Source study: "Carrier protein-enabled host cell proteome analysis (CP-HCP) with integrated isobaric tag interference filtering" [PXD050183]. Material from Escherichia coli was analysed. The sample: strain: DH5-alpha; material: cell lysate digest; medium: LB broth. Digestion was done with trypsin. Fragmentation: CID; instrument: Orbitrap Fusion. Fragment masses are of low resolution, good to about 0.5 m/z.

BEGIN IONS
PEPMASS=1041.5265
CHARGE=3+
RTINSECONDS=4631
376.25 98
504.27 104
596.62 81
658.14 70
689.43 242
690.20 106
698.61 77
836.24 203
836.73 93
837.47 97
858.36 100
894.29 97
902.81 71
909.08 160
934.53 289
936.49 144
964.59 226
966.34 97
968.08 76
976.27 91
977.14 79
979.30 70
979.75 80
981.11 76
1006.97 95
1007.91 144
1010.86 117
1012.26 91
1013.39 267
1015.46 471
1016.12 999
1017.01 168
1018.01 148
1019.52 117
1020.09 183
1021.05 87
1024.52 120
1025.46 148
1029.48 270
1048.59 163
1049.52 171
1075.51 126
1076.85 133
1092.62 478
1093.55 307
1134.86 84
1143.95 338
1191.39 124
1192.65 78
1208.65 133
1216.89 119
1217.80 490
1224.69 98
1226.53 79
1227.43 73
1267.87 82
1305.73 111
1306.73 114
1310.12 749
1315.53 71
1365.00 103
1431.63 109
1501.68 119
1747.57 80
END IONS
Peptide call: [TMT6plex]-EEFLADNPGIDAEDANVQ[Deamidated]QFNAQK[TMT6plex] (tentative); alternatively [TMT6plex]-EEFLADNPGIDAEDAN[Deamidated]VQQFNAQK[TMT6plex] (speculative); alternatively [TMT6plex]-EEFLADN[Deamidated]PGIDAEDANVQQFNAQK[TMT6plex] (speculative); alternatively [TMT6plex]-EEFLADNPGIDAEDANVQQFNAQK[TMT6plex] picked at isotope +1 (speculative)
Protein: Acidic protein MsyB (msyB, P25738) | Residues: 16-39 | Organism: Escherichia coli | Measured neutral mass: 3121.558 Da
Ions assigned, assuming the first: 376.25: y(1) | 504.27: y(2) | 689.43: y(4) | 909.08: b(15)(2+) | 934.53: b(6) | 964.59: y(6) | 966.34: b(16)(2+) | 1015.46: b(17)(2+) | 1029.48: y(17)-NH3(2+) or y(17)-H2O(2+) | 1048.59: b(7) | 1075.51: y(7)-H2O | 1143.95: b(19)(2+) | 1192.65: y(8) | 1208.65: b(20)-H2O(2+) | 1217.80: b(20)(2+) | 1306.73: y(9) | 1310.12: b(22)(2+) | 1315.53: b(10) | 1501.68: b(12)